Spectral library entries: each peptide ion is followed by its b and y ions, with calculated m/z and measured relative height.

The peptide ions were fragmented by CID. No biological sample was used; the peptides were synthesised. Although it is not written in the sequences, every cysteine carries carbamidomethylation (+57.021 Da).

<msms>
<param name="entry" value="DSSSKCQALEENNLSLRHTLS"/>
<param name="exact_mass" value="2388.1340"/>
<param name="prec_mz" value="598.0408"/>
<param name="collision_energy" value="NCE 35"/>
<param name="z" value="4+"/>
<mz_array>203.066 205.119 219.134 229.124 253.116 290.098 307.174 309.519 320.182 333.132 347.533 377.130 385.547 397.161 407.233 428.562 457.241 471.576 489.221 505.225 520.796 553.743 575.636 577.817 613.342 618.264 628.979 642.339 665.256 671.678 675.286 690.660 700.688 706.860 724.343 726.426 729.699 758.710 762.038 763.402 793.315 798.921 813.458 832.365 864.352 926.542 977.436 1035.487 1040.585 1050.529 1086.011 1106.478 1137.561 1142.553 1235.521 1283.670 1463.607</mz_array>
<intensity_array>4 1 1 1 1 1 1 1 1 1 1 1 1 3 1 1 3 4 15 3 4 10 5 10 1 2 2 17 4 10 5 2 11 100 10 3 44 5 9 38 3 14 2 1 8 1 2 1 1 1 1 1 1 1 1 1 1</intensity_array>
<ann>"b2" "y5^3" "y2" "y4^2" "b5^2" "b3" "y5^2" "y8^3" "y3" "b6^2" "y9^3" "b4" "y10^3" "b7^2" "y7^2" "y11^3" "y4" "y12^3" "b9^2" "b5" "y9^2" "b10^2" "y15^3" "y10^2" "y5" "b11^2" "y16^3" "y11^2" "b6" "y17^3" "b12^2" "b18^3" "y18^3" "y12^2" "b19^3" "y6" "y19^3" "y20^3" "b20^3" "y13^2" "b7" "y14^2" "y7" "b15^2" "b8" "y8" "b9" "b18^2" "y9" "y18^2" "b19^2" "b10" "y20^2" "b20^2" "b11" "y11" "b13"</ann>
</msms>

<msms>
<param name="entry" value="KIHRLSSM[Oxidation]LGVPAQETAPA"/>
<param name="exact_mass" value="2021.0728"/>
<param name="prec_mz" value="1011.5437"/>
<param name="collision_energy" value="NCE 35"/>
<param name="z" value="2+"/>
<mz_array>359.193 379.245 488.235 535.346 570.321 616.294 619.856 648.430 668.382 687.331 735.462 767.930 784.384 822.425 822.494 832.451 882.975 883.452 890.954 918.493 940.473 947.496 967.020 969.530 1053.557 1082.614 1139.635 1200.593 1238.704 1287.625 1335.757 1374.657 1406.794 1487.741 1534.852 1643.842 1663.895 1764.943 1780.901 1835.980</mz_array>
<intensity_array>1 1 1 1 2 2 1 2 1 1 3 4 34 1 1 8 12 12 5 100 5 6 10 4 1 7 4 1 96 1 1 1 3 1 1 1 1 1 1 1</intensity_array>
<ann>"y4" "b3" "y5" "b4" "b10^2" "y6" "b11^2" "b5" "b12^2" "y7" "b6" "b14^2" "y8" "y16^2" "b7" "b15^2" "b16^2" "y9" "y17^2" "b17^2" "y10" "y18^2" "b18^2" "b8" "y11" "b9" "b10" "y12" "b11" "y13" "b12" "y14" "b13" "y15" "b14" "y16" "b15" "b16" "y17" "b17"</ann>
</msms>

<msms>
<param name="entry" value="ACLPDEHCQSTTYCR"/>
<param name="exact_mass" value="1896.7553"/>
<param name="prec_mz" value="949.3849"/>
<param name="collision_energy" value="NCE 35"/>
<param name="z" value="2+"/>
<mz_array>335.150 345.159 492.189 498.213 538.218 556.218 557.239 599.261 599.734 606.748 650.258 671.269 686.281 700.308 728.783 777.309 782.314 787.340 823.340 833.851 862.329 913.866 915.399 983.371 1075.430 1111.430 1198.462 1212.488 1299.509 1341.531 1400.557 1456.558 1553.611 1563.620 1666.695 1723.651</mz_array>
<intensity_array>2 4 1 9 1 1 2 12 12 11 1 11 3 13 6 100 2 27 17 41 1 10 19 7 49 15 3 37 2 20 1 2 38 6 5 2</intensity_array>
<ann>"y2" "b3" "b8^2" "y3" "y8^2" "b9^2" "b5" "y4" "b10^2" "y9^2" "b11^2" "y10^2" "b6" "y5" "y11^2" "y12^2" "b13^2" "y6" "b7" "y13^2" "b14^2" "y14^2" "y7" "b8" "y8" "b9" "b10" "y9" "b11" "y10" "b12" "y11" "y12" "b13" "y13" "b14"</ann>
</msms>

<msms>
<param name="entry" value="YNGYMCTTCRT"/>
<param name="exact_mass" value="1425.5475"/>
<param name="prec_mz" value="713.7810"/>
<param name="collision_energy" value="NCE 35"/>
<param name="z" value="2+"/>
<mz_array>276.167 278.114 335.135 399.665 436.197 465.186 498.198 537.245 546.717 575.228 629.239 632.249 638.293 654.252 789.269 798.323 890.317 929.364 991.365 1092.427 1149.449 1151.396 1263.491 1307.497</mz_array>
<intensity_array>8 18 24 3 26 7 12 35 3 14 10 16 46 18 5 97 2 100 2 17 59 3 1 1</intensity_array>
<ann>"y2" "b2" "b3" "y6^2" "y3" "y7^2" "b4" "y4" "y8^2" "y9^2" "b5" "y10^2" "y5" "b10^2" "b6" "y6" "b7" "y7" "b8" "y8" "y9" "b9" "y10" "b10"</ann>
</msms>

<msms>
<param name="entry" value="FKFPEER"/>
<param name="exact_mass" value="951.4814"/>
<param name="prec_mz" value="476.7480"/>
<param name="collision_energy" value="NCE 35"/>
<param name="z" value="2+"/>
<mz_array>175.119 265.632 276.171 304.162 325.171 339.166 403.214 423.239 433.204 520.292 530.257 649.334 677.325 778.377 805.420</mz_array>
<intensity_array>2 1 35 14 1 1 6 24 1 1 51 7 100 1 1</intensity_array>
<ann>"y1" "y4^2" "b2" "y2" "b5^2" "y5^2" "y6^2" "b3" "y3" "b4" "y4" "b5" "y5" "b6" "y6"</ann>
</msms>

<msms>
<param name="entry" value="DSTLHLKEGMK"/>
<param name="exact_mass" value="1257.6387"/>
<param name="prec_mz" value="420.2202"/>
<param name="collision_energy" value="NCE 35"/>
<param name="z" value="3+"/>
<mz_array>147.113 203.066 278.153 296.660 304.114 335.175 353.202 398.222 421.731 462.743 464.217 478.273 491.254 528.797 554.257 556.774 572.313 592.312 667.341 705.396 795.436 842.455</mz_array>
<intensity_array>2 9 1 2 1 3 6 5 1 1 4 23 1 100 3 9 15 1 1 2 1 1</intensity_array>
<ann>"y1" "b2" "y2" "y5^2" "b3" "y3" "y6^2" "b7^2" "y7^2" "b8^2" "y4" "y8^2" "b9^2" "y9^2" "b5" "b10^2" "y10^2" "y5" "b6" "y6" "b7" "y7"</ann>
</msms>

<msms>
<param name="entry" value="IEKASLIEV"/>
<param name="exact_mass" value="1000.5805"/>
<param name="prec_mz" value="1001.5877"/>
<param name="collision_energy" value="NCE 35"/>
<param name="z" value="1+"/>
<mz_array>360.213 371.229 442.266 473.297 529.298 560.329 631.366 642.382 755.466 759.461 884.509 888.504</mz_array>
<intensity_array>1 3 8 1 6 1 1 50 100 17 58 1</intensity_array>
<ann>"y3" "b3" "b4" "y4" "b5" "y5" "y6" "b6" "b7" "y7" "b8" "y8"</ann>
</msms>

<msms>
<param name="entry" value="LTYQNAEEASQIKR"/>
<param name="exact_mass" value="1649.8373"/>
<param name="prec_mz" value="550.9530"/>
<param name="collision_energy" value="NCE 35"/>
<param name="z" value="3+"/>
<mz_array>175.119 215.139 272.682 303.214 316.198 351.716 378.202 416.238 416.298 480.759 506.261 516.278 544.357 573.299 620.304 631.389 637.328 691.341 702.426 718.860 738.870 769.384 831.468 949.426 960.511 1020.463 1145.591 1348.638</mz_array>
<intensity_array>1 6 1 1 1 1 1 1 1 2 1 3 1 7 1 1 13 1 1 100 1 22 1 1 1 1 1 1</intensity_array>
<ann>"y1" "b2" "y4^2" "y2" "y5^2" "y6^2" "b3" "y7^2" "y3" "y8^2" "b4" "y9^2" "y4" "y10^2" "b5" "y5" "y11^2" "b6" "y6" "y12^2" "b13^2" "y13^2" "y7" "b8" "y8" "b9" "y10" "b12"</ann>
</msms>